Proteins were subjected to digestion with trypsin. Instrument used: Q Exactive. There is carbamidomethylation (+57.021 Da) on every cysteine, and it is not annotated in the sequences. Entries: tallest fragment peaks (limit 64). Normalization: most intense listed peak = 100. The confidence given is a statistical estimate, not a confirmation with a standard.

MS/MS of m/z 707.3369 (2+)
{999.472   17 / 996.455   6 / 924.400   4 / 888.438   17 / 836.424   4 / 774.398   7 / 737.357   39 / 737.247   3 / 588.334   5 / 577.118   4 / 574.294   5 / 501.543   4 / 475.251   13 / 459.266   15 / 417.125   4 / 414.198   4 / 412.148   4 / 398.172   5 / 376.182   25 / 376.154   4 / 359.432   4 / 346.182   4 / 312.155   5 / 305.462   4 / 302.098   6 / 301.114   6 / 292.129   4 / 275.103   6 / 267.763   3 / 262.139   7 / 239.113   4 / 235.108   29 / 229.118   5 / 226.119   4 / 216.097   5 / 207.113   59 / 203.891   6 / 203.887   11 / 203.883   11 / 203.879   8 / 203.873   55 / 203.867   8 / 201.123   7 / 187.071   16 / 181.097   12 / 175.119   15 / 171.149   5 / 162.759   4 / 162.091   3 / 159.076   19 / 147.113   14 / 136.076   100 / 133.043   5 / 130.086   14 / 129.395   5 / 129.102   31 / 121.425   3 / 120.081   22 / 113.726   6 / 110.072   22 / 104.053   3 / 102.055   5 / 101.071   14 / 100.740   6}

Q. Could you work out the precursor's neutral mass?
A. 1412.659 Da, obtained as 2 × (m/z − 1.00728).

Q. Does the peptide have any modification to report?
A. No.

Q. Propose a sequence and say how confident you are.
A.
#1 SFYQNGELVNDK (99%)

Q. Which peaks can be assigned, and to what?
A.
| m/z | ion |
|---|---|
| 136.076 | immonium Y |
| 207.113 | a2 |
| 129.102 | y1-H2O |
| 235.108 | b2 |
| 376.182 | y3 |
| 120.081 | immonium F |
| 159.076 | internal GE-CO |
| 888.438 | y8 |
| 999.472 | y9-NH3 |
| 187.071 | internal GE |
| 147.113 | y1 |
| 130.086 | y1-NH3 |
| 101.071 | immonium Q |
| 475.251 | y4 |
| 262.139 | y2 |
| 774.398 | y7 |
| 301.114 | internal NGE |
| 588.334 | y5 |
| 398.172 | b3 |
| 102.055 | immonium E |
| 292.129 | internal YQ |
| 414.198 | internal NGEL |

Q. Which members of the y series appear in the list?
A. y1, y2, y3, y4, y5, y7 and y8.

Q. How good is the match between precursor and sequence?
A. The theoretical m/z is 707.3359, which gives an error of +1.4 ppm.

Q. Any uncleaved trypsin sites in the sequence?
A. None.

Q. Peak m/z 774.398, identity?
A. The peak at m/z 774.398 comes from y7, that is, the last 7 residues (GELVNDK), charge 1+.